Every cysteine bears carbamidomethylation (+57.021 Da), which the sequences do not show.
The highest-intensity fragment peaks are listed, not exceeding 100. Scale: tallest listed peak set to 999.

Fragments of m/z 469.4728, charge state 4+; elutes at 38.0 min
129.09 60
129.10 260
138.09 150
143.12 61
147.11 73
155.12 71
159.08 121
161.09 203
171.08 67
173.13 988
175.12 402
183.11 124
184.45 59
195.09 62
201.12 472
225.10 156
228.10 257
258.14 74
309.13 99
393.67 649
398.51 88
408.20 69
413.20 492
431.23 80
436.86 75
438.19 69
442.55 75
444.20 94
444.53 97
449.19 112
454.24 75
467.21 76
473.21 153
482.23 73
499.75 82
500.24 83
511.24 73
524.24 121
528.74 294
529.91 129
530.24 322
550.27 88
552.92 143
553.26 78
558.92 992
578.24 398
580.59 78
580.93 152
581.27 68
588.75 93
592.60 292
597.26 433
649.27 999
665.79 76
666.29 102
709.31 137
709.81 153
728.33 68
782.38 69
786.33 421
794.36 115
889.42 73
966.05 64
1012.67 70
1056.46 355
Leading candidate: VTSGLSHHGNVHAENCR - 99%
Mods: only the fixed ones; Formula: C75H119N29O26S; Error: +1.0 ppm; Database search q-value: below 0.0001; Protein: BAI1-associated protein 3 (TRIADDRAFT_60504, B3S8D8); Position in protein: 728-744; Precursor neutral mass: 1873.862 Da; Residues whose order the peaks leave open: G4-L5, G9-V11, N15-C16
Marked peaks: 649.27 -> y5, 558.92 -> y15³⁺, 173.13 -> a2, 393.67 -> y6²⁺, 201.12 -> b2, 597.26 -> y10²⁺, 786.33 -> y6, 175.12 -> y1, 578.24 -> y4, 1056.46 -> y9, 528.74 -> y9²⁺, 592.60 -> y16³⁺, 225.10 -> y3²⁺, 473.21 -> y12³⁺, 709.81 -> y12²⁺ isotope, 709.31 -> y12²⁺, 529.91 -> y14³⁺, 183.11 -> b2-H2O, 794.36 -> y14²⁺, 449.19 -> y3, 309.13 -> internal HGN, 444.53 -> y11³⁺ isotope, 444.20 -> y11³⁺, 588.75 -> y10-NH3²⁺, 398.51 -> y10³⁺, 665.79 -> y11²⁺, 258.14 -> internal SGL, 408.20 -> internal HGNV, 195.09 -> internal HG

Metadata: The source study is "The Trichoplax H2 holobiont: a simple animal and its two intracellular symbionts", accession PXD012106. The sample was prepared from Trichoplax sp. H2. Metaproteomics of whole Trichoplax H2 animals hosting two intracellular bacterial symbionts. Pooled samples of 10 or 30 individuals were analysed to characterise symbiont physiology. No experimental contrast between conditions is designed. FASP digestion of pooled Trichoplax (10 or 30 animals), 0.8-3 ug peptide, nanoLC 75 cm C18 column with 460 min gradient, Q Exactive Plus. Sample details: material: whole animals. Peptides were produced with trypsin as the protease. The experiment used HCD for fragmentation.